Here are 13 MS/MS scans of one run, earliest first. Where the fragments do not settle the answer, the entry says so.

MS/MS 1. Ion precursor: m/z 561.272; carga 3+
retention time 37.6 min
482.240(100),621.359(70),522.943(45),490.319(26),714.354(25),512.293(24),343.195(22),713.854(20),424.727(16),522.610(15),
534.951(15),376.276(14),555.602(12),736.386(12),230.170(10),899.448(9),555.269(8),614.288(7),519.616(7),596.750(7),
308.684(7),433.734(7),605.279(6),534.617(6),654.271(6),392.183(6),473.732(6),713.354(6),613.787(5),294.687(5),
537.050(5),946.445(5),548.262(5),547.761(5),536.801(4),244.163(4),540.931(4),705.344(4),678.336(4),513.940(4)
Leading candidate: [TMT6plex]-TRES[Phospho]YDMNK[TMT6plex]
Confidence: confident, 98%
Interpreted peaks:
intact tag: 230.170
b2(2+): 244.163
b3(2+): 308.684
b4-98(2+): 343.195
y1: 376.276
b4(2+): 392.183
b5-98(2+): 424.727
b6-98(2+): 482.240
y2: 490.319
b7-98(2+): 547.761
b7-98(2+)+i: 548.262
p-18(3+): 555.269
p-17(3+): 555.602
b7(2+): 596.750
y3: 621.359
y4: 736.386
y5: 899.448

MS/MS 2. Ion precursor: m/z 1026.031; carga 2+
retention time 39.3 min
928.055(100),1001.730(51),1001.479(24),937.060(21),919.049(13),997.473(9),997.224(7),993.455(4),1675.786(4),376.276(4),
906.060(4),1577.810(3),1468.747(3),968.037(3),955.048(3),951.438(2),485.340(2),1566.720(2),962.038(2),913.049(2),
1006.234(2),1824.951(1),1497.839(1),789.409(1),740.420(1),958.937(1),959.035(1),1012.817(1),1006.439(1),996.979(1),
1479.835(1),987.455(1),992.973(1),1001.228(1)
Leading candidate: [TMT6plex]-RVPS[Phospho]SS[Phospho]EK[TMT6plex]ADK[TMT6plex]
Confidence: doubtful, 20%
Also possible: [TMT6plex]-RVPSS[Phospho]S[Phospho]EK[TMT6plex]ADK[TMT6plex] [doubtful, 20%]; [TMT6plex]-RVPS[Phospho]S[Phospho]SEK[TMT6plex]ADK[TMT6plex] [doubtful, 20%]
Interpreted peaks for the leading candidate:
y1: 376.276
b2: 485.340
b10-98(2+): 789.409
y9-98: 1468.747
y9: 1566.720
b10-98: 1577.810
b10: 1675.786

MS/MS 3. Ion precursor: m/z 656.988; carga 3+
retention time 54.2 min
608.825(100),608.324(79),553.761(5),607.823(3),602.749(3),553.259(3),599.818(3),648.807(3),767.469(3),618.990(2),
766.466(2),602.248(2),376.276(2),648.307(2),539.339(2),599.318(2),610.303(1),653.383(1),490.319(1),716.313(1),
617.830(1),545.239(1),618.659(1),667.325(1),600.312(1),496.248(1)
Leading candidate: [TMT6plex]-RNES[Phospho]YEDINYK[TMT6plex]
Confidence: leaning, 80%
Also possible: [TMT6plex]-RNESY[Phospho]EDINYK[TMT6plex] [doubtful, 10%]
Interpreted peaks for the leading candidate:
y1: 376.276
y2: 539.339
b7-98(2+): 553.259
b7(2+): 602.248
y3: 653.383
y4: 766.466

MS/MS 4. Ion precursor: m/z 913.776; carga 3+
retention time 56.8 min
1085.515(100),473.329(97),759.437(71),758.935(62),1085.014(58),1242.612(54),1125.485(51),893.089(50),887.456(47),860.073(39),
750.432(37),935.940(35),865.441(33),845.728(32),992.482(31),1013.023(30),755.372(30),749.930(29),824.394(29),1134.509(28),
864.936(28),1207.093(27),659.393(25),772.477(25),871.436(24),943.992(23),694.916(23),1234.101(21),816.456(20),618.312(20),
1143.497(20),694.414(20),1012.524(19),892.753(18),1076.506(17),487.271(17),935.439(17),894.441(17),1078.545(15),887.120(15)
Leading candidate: [TMT6plex]-EQMHS[Phospho]GEDEK[TMT6plex]EELGEPK[TMT6plex]
Confidence: confident, 99%
Interpreted peaks:
y2: 473.329
b2: 487.271
b3: 618.312
y4: 659.393
y8(2+): 694.414
y8(2+)+i: 694.916
y9-18(2+): 749.930
y9-18(2+)+i: 750.432
b4: 755.372
y9(2+): 758.935
y9(2+)+i: 759.437
y5: 772.477
y10(2+): 816.456
b5-98: 824.394
b12-98(2+): 935.439
b12-98(2+)+i: 935.940
y13-98(2+): 943.992
y14-98(2+): 1012.524
y14-98(2+)+i: 1013.023
b15-98(2+): 1085.014
b15-98(2+)+i: 1085.515
b8-98: 1125.485

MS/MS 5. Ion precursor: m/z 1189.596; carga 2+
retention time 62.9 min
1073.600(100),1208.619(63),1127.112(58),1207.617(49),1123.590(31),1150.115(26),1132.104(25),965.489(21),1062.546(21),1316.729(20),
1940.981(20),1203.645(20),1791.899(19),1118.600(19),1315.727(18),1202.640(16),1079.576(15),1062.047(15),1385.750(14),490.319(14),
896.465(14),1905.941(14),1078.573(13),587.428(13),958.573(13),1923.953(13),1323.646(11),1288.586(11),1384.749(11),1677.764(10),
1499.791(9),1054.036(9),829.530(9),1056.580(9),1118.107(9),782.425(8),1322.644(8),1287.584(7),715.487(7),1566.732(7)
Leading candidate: [TMT6plex]-K[TMT6plex]QNEDEIS[Phospho]NYENK[TMT6plex]
Confidence: confident, 99%
Interpreted peaks:
y2: 490.319
b1: 587.428
b2: 715.487
y4: 782.425
b3: 829.530
y5: 896.465
b4: 958.573
y6-98: 965.489
b5-17: 1056.580
b5: 1073.600
y7-98: 1078.573
y7-98+i: 1079.576
b6: 1202.640
b6+i: 1203.645
y8-98: 1207.617
y8-98+i: 1208.619
y8-18: 1287.584
y8-18+i: 1288.586
b7: 1315.727
b7+i: 1316.729
y9-98: 1322.644
y9-98+i: 1323.646
b8-98: 1384.749
b8-98+i: 1385.750

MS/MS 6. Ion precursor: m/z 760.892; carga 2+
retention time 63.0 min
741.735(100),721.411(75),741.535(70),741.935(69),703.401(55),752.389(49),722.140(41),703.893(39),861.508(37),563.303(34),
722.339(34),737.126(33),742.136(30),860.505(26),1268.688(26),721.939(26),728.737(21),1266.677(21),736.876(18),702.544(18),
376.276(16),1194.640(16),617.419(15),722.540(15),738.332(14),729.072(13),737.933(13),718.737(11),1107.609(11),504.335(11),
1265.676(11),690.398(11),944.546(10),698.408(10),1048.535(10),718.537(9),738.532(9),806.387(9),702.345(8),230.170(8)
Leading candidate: [TMT6plex]-S[Phospho]YTNELQK[TMT6plex]
Confidence: leaning, 80%
Also possible: [TMT6plex]-SYT[Phospho]NELQK[TMT6plex] [doubtful, 15%]
Interpreted peaks for the leading candidate:
intact tag: 230.170
y1: 376.276
y2: 504.335
b3-98: 563.303
y3: 617.419
p-17(2+): 752.389
b5-98: 806.387
y5: 860.505
y7-17: 1107.609

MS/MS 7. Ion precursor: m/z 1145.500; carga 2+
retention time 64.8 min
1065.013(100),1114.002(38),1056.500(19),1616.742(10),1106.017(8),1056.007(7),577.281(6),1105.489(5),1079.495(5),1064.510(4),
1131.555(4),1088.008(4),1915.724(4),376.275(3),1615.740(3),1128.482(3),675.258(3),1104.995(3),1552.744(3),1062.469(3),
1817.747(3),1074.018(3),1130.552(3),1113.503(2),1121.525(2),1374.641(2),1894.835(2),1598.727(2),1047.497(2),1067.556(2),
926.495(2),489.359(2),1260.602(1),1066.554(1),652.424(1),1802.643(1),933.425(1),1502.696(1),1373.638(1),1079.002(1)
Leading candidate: [TMT6plex]-S[Phospho]YDNQNEGM[Oxidation]C[Carbamidomethyl]NYIK[TMT6plex]
Confidence: confident, 99%
Interpreted peaks:
y1: 376.275
y2: 489.359
b3-98: 577.281
y3: 652.424
b3: 675.258
y5: 926.495
b6-98: 933.425
y6-17: 1056.500
b7-98: 1062.469
y7-64: 1066.554
y7-64+i: 1067.556
p-64(2+): 1113.503
y7: 1130.552
y9: 1373.638
y9+i: 1374.641
y11: 1615.740

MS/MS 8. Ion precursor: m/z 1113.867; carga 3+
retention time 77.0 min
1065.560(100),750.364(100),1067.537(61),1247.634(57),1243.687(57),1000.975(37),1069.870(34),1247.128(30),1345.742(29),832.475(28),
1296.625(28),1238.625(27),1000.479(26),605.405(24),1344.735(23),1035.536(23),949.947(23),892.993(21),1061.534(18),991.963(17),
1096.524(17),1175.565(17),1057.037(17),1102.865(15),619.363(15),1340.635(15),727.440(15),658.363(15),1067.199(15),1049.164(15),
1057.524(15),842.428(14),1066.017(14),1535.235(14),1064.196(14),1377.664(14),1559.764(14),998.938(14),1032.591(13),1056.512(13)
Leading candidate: [TMT6plex]-QNYNGT[Phospho]QNNLSISHDTPNSINVNEK[TMT6plex]
Confidence: doubtful, 35%
Also possible: [TMT6plex]-QNYNGTQNNLS[Phospho]ISHDTPNSINVNEK[TMT6plex] [doubtful, 30%]; [TMT6plex]-QNYNGTQNNLSIS[Phospho]HDTPNSINVNEK[TMT6plex] [doubtful, 15%]; [TMT6plex]-QNY[Phospho]NGTQNNLSISHDTPNSINVNEK[TMT6plex] [doubtful, 5%]
Interpreted peaks for the leading candidate:
y3: 619.363
y5: 832.475
y13(2+): 842.428
y7: 1032.591
y9: 1243.687
y21-98(2+): 1247.128
y21-98(2+)+i: 1247.634
y10: 1344.735
y10+i: 1345.742

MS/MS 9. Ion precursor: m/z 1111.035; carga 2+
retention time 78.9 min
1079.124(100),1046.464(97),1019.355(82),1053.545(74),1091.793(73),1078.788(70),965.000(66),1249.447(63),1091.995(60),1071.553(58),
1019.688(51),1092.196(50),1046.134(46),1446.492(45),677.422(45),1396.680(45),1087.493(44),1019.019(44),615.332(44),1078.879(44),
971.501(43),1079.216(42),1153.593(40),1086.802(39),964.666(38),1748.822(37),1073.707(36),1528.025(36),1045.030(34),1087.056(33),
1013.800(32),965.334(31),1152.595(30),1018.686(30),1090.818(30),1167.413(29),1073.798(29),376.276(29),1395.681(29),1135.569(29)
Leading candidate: [TMT6plex]-QQEINEYS[Phospho]NEGIMK[TMT6plex]
Confidence: fairly confident, 90%
Interpreted peaks:
y1: 376.276
b3: 615.332
y4: 677.422
b6: 971.501
y8-98: 1152.595
y8-98+i: 1153.593
y10-98: 1395.681
y10-98+i: 1396.680

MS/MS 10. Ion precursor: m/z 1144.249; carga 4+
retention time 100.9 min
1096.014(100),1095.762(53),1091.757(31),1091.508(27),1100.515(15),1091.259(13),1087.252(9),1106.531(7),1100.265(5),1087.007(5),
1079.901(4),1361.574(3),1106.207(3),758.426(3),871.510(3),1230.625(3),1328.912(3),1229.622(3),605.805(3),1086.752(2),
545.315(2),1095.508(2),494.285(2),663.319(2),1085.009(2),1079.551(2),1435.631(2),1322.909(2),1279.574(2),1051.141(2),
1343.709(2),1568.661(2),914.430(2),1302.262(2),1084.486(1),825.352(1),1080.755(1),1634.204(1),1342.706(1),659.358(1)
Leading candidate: [TMT6plex]-SLDNVINEDIYEQQNS[Phospho]HETET[Phospho]ERDDLQTMQDYRR
Confidence: tentative, 40%
Also possible: [TMT6plex]-SLDNVINEDIYEQQNS[Phospho]HET[Phospho]ETERDDLQTMQDYRR [doubtful, 35%]
Interpreted peaks for the leading candidate:
y3: 494.285
b3: 545.315
y9(2+): 605.805
b4: 659.358
y10(2+): 663.319
b5: 758.426
b6: 871.510
y17-98(2+): 1084.486
b9: 1229.622
b9+i: 1230.625
b10: 1342.706
b10+i: 1343.709

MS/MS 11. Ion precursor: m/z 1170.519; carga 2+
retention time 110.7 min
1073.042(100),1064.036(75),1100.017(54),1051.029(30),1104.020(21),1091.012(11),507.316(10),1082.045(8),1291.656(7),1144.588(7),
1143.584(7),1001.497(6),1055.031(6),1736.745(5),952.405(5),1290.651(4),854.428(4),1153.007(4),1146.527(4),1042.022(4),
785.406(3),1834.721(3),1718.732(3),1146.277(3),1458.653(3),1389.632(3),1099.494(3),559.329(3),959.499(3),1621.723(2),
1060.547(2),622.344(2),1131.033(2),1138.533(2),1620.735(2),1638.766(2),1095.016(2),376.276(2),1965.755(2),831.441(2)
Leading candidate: [TMT6plex]-ISEGTNQTT[Phospho]FS[Phospho]YDMK[TMT6plex]
Confidence: fairly confident, 85%
Interpreted peaks:
y1: 376.276
y2: 507.316
b3: 559.329
y3: 622.344
y4: 785.406
b6: 831.441
y5-98: 854.428
y5: 952.405
b7: 959.499
y6-98: 1001.497
b8: 1060.547
b9-98: 1143.584
b9-98+i: 1144.588
b10-98: 1290.651

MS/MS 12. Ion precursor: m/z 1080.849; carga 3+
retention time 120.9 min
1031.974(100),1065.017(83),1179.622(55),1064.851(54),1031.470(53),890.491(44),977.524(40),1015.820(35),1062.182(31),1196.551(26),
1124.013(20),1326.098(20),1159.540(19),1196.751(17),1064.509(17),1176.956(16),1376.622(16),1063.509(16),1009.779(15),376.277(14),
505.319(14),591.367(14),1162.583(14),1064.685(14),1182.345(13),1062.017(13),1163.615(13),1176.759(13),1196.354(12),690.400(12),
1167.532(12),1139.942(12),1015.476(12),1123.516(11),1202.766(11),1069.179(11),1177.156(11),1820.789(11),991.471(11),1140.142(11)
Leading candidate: [TMT6plex]-YIQGIM[Oxidation]DIES[Phospho]DTEQITTSGNQTNK[TMT6plex]
Confidence: tentative, 50%
Also possible: [TMT6plex]-Y[Phospho]IQGIM[Oxidation]DIESDTEQITTSGNQTNK[TMT6plex] [doubtful, 20%]; [TMT6plex]-YIQGIM[Oxidation]DIESDT[Phospho]EQITTSGNQTNK[TMT6plex] [doubtful, 15%]
Interpreted peaks for the leading candidate:
y1: 376.277
y3: 591.367
y6: 890.491
y7: 977.524
y16(2+): 1031.470
y16(2+)+i: 1031.974
b8: 1179.622
b13: 1820.789

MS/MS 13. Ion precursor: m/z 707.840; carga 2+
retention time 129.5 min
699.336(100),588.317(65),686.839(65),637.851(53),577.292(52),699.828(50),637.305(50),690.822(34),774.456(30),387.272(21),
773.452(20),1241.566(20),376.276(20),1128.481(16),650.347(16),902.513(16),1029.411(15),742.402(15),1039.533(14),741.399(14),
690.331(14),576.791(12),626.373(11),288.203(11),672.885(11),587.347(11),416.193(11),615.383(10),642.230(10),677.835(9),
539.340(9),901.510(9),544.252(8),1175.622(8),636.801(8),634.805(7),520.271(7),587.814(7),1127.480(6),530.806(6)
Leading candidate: [Acetyl]-RSFADT[Phospho]VDIIR
Confidence: tentative, 50%
Also possible: [Acetyl]-RS[Phospho]FADTVDIIR [doubtful, 5%]
Interpreted peaks for the leading candidate:
y2: 288.203
b3-17: 416.193
y5: 615.383
p-17(2+): 699.336
b9: 1127.480

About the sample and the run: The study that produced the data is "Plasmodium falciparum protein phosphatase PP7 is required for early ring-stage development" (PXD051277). Organism(s): Plasmodium falciparum 3D7. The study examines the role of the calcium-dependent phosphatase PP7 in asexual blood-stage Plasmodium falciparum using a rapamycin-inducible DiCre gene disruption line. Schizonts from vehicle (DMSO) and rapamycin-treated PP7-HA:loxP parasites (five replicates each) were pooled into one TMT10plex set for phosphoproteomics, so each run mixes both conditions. Sample details: strain: 3D7 DiCre PP7-HA:loxP; material: schizonts (saponin-lysed parasite pellet); medium: RPMI 1640 with Albumax II in human erythrocytes; extract: SMOAC phosphopeptide enrichment, basic reversed-phase fractionation; tmt channels: vehicle (DMSO) vs rapamycin-induced PP7 disruption, 5 each; fraction: fraction 4. The digest was prepared with trypsin. Fragment spectra were generated by CID and measured on Orbitrap Eclipse.